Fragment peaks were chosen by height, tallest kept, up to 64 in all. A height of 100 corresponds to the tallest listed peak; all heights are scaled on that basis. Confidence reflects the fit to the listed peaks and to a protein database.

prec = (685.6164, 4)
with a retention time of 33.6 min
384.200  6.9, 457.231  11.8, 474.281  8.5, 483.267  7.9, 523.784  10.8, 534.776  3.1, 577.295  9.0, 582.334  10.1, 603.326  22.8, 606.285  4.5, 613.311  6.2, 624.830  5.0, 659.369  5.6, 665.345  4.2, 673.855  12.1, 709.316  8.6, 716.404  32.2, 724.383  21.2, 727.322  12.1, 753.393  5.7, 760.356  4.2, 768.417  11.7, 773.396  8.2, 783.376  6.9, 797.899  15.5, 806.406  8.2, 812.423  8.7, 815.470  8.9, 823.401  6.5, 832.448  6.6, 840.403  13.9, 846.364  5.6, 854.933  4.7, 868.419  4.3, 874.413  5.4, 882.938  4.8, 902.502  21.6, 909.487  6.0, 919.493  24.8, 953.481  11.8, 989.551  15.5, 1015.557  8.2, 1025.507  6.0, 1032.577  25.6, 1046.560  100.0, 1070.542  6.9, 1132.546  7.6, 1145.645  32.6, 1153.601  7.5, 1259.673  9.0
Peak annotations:
474.28  y4
523.78  y10²⁺
603.33  y5
665.35  y13-NH3²⁺
673.86  y13²⁺
716.40  y6
724.38  y14²⁺
797.90  b14²⁺
806.41  b7
815.47  y7
902.50  y8
919.49  b8
989.55  y9
1015.56  b9-NH3
1032.58  b9
1046.56  y10
1145.65  b10
1259.67  y12
Possible identities:
* TVDFKNTLLIM(ox)TSNVGSSVIEK(cam)GGR 0.70

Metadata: Sample from Arabidopsis thaliana. Sample details: material: rosette leaf, StrepTactin affinity eluate. Digestion enzyme: trypsin. Instrument used: Q Exactive.